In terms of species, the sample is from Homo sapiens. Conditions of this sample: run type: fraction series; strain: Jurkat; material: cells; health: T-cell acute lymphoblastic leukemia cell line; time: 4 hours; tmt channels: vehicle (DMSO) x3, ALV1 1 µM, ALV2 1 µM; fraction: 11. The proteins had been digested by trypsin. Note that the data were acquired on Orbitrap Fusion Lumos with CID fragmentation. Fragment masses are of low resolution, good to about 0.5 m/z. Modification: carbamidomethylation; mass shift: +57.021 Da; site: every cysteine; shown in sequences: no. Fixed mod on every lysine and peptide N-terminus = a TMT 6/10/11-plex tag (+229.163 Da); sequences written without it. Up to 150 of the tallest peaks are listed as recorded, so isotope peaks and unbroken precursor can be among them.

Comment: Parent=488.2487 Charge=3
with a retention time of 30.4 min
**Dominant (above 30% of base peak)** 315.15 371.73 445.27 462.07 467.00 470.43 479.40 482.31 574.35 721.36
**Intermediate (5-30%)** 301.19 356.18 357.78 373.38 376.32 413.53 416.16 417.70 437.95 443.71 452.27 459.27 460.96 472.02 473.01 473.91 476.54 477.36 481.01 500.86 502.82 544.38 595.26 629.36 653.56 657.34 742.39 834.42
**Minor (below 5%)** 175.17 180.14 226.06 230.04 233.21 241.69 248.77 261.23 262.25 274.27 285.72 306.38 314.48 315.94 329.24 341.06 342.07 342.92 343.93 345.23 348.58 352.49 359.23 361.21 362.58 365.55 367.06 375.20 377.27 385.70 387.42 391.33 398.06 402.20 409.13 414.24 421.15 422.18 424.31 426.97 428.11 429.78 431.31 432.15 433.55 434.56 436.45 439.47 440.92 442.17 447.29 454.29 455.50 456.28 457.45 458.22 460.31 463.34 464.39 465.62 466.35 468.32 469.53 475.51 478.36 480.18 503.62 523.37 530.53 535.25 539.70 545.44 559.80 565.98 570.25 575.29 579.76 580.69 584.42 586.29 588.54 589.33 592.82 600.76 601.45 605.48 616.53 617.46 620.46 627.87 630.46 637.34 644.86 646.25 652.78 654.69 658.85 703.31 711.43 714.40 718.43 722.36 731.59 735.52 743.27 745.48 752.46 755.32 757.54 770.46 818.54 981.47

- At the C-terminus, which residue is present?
  Residue: arginine (R).

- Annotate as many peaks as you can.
  482.31: b2, 721.36: y6, 315.15: b3²⁺, 574.35: y5, 445.27: b5²⁺, 371.73: b4²⁺, 629.36: b3, 417.70: y7²⁺, 459.27: y4, 502.82: b6²⁺, 834.42: y7, 742.39: b4, 722.36: y6 iso1, 460.31: y4 iso1, 345.23: b1, 630.46: b3 iso1, 575.29: y5 iso1, 402.20: y3, 454.29: a2, 175.17: y1, 743.27: b4 iso1

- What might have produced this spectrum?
  DHFLM(ox)DGQVR, 0.99

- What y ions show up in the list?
  y1, y3, y4, y5, y6 and y7.

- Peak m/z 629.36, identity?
  The signal at m/z 629.36 is annotated b3: the first 3 residues (DHF), charge 1+.

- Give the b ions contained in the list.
  b1, b2, b3, b4, b5 and b6.